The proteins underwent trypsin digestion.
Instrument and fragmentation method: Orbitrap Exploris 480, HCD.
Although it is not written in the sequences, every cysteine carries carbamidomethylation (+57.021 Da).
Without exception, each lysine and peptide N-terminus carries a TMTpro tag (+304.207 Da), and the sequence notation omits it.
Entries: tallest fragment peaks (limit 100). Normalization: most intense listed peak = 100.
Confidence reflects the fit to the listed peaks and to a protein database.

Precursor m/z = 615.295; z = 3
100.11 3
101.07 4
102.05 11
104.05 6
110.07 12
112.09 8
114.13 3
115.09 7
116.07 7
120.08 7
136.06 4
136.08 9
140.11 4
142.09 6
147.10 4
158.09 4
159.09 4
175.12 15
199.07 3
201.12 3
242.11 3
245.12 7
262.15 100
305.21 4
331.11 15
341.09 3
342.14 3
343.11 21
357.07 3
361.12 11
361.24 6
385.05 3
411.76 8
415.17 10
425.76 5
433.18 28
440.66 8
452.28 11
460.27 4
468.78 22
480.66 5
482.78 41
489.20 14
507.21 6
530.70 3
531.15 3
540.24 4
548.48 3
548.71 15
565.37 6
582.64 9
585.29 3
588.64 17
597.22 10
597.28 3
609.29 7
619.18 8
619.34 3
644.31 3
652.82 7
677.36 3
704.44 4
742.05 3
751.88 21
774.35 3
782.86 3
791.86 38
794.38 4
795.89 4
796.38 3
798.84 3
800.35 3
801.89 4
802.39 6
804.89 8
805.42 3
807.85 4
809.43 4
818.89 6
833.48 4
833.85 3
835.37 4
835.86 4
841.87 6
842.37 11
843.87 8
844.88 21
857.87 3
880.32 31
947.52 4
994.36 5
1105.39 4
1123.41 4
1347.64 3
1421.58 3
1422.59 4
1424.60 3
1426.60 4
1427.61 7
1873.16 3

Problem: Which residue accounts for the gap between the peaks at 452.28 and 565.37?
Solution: Gap of 113.09 observed, consistent with residue mass 113.08 for leucine or isoleucine (L/I).

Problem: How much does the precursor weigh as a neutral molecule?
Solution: 1842.863 Da, i.e. (m/z − 1.00728) × 3.

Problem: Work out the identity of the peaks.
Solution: 175.12 -> y1 +R; 262.15 -> y2 +S; 540.24 -> y4 +YD; 880.32 -> y6 +PY[+79.9663]; 440.66 -> y6(2+); 994.36 -> y7 +N; 1123.41 -> y8 +E; 452.28 -> b1 +F; 565.37 -> b2 +L; 361.24 -> b3(2+) +R; 425.76 -> b4(2+) +E; 482.78 -> b5(2+) +N; 652.82 -> b7(2+) +PY[+79.9663]; 791.86 -> b9(2+) +YD; 158.09 -> y1-NH3; 245.12 -> y2-NH3; 1105.39 -> y8-H2O; 704.44 -> b3-NH3; 833.48 -> b4-NH3; 947.52 -> b5-NH3; 644.31 -> b7-NH3(2+); 782.86 -> b9-H2O(2+); 582.64 -> prec-H3PO4(3+); 609.29 -> prec-H2O(3+); 341.09 -> PY[+79.9663] internal; 619.18 -> PY[+79.9663]YD internal; 102.05 -> immonium E; 112.09 -> immonium R-NH3; 120.08 -> immonium F; 136.08 -> immonium Y; 305.21 -> whole tag

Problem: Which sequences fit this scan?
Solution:
1) FLRENPY[+79.9663]YDSR, probability 99%

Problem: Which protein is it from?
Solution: Clathrin heavy chain 1 (CLTC, Q00610), residues 893 to 903.

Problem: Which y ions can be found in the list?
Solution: y1, y2, y4, y6, y7 and y8.

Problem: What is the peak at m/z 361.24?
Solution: The peak at m/z 361.24 is the ion b3(2+), which here means the first 3 residues (FLR), charge 2+.

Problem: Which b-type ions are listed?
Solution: b1, b2, b3, b4, b5, b7 and b9.